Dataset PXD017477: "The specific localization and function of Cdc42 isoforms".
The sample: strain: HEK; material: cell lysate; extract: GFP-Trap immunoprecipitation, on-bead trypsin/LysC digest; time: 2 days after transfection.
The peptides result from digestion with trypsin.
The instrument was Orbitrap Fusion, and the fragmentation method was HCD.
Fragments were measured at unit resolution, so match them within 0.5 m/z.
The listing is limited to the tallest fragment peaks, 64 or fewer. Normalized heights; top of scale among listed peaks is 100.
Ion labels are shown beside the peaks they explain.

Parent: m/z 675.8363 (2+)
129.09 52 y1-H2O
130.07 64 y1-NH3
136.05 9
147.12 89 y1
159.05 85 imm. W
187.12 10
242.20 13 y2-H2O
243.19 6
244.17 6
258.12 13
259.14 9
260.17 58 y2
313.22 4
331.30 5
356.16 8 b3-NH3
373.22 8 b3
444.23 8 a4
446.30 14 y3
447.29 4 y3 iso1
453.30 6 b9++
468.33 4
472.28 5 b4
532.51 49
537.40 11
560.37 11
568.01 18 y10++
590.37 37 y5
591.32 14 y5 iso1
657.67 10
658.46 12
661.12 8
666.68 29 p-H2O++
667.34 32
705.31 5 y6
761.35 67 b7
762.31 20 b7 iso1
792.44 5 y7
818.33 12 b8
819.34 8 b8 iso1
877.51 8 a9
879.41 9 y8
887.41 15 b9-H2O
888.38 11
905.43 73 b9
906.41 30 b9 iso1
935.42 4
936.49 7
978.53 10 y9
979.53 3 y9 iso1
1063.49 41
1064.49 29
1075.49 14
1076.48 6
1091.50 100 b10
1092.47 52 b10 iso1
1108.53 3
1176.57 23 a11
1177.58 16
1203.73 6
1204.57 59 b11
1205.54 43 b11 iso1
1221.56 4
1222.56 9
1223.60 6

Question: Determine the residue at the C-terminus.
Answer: Residue: lysine (K).

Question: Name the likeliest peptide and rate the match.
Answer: SERVSSDGSWLK
Confidence: 99%
Could also be: nothing close